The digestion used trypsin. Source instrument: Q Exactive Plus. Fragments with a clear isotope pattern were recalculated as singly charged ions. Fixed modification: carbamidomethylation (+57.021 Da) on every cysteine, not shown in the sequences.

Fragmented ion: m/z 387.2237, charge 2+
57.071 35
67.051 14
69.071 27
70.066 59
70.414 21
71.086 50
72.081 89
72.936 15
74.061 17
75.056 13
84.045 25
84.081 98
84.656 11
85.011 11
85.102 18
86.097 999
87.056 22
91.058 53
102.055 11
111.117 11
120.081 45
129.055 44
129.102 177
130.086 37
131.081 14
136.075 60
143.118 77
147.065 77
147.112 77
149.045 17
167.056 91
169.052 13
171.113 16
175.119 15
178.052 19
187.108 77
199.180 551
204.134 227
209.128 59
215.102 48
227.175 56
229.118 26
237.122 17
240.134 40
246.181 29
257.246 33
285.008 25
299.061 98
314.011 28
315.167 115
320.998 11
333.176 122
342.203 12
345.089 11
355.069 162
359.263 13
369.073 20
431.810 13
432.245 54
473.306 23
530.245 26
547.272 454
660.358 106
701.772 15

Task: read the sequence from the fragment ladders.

Precursor m/z 387.2237, charge 2+, neutral mass 772.433 Da.

From the C-terminus, the y series, with water plus one proton (19.018) as its origin:
y1 147.112: +128.094 = K
y2 246.181: +99.069 = V
y 432.245: +186.064 = a gap, perhaps W, or A + D, or E + G
y 547.272: +115.027 = D
y 660.358: +113.086 = L/I
The last y ion falls 113.08 short of MH+, which corresponds to L/I

b series (read from the N-terminus; start 1.007, a proton):
b2 227.175: +226.168 = maybe L/I + L/I
b3 342.203: +115.028 = D

Together the steps give LLD{186.064}VK, with each open stretch written as its mass. L is written for L/I.

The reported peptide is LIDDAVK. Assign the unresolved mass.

186.064: DA, 186.064 by calculation
Total: 772.433 Da calculated, 772.433 Da from the precursor.

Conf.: probable
Other candidates: ILLDDGK (outside chance)
Identified fragments (best match): V immonium at 72.08, K-NH3 immonium at 84.08, L/I immonium at 86.10, y1-H2O at 129.10, y1-NH3 at 130.09, int AV-CO at 143.12, y1 at 147.11, int AV at 171.11, a2 at 199.18, b2 at 227.18, int ID at 229.12, y2 at 246.18, b3 at 342.20, y4 at 432.25, y5-NH3 at 530.25, y5 at 547.27, y6 at 660.36